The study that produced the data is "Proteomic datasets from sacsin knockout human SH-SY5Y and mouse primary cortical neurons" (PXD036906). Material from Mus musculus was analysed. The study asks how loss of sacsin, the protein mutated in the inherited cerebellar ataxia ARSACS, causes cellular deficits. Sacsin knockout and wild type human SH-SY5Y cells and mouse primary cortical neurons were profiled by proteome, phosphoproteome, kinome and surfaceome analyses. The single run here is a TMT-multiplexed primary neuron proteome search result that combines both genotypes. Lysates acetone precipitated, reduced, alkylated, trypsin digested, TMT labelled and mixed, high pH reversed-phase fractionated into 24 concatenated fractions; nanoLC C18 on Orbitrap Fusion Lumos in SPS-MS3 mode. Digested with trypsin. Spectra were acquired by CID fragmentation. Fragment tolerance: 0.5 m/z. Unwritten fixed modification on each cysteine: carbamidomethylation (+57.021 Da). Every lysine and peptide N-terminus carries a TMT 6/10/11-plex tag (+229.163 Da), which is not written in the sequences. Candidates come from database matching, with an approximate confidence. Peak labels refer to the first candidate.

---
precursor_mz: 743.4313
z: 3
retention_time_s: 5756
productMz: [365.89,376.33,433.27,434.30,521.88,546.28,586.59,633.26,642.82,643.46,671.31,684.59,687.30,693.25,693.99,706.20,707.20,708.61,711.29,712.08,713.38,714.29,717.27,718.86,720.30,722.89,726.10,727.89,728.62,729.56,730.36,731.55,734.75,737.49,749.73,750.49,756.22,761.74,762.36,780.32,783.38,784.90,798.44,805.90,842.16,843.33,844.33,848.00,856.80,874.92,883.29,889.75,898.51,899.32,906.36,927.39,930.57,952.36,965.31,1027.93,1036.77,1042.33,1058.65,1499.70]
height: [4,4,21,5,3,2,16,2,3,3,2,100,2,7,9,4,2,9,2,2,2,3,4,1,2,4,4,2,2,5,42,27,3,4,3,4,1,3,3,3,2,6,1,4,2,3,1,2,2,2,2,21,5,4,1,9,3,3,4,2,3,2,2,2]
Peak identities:
- 376.33: y1 +K
- 433.27: y2 +G
- 546.28: y3 +L
- 730.36: y5 +PS
- 365.89: y5^2
- 843.33: y6 +L
- 693.99: y11^2
- 714.29: b4
- 586.59: b8^2
- 642.82: b9^2 +L
- 842.16: b13^2
- 898.51: b14^2 +L
- 713.38: y5-17
- 684.59: b10-18^2
- 889.75: b14-18^2
- 737.49: parent-18^3
- 434.30: y2 isotope
- 844.33: y6 isotope
Shortlist: {"ELELQEAELTLPSLGK": 0.99}
Modified residues: only the fixed ones; Matched intensity: 60%; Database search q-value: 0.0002; Taxon: Mus musculus; Residues whose order the peaks leave open: E1-L4, E6-E8, P12-S13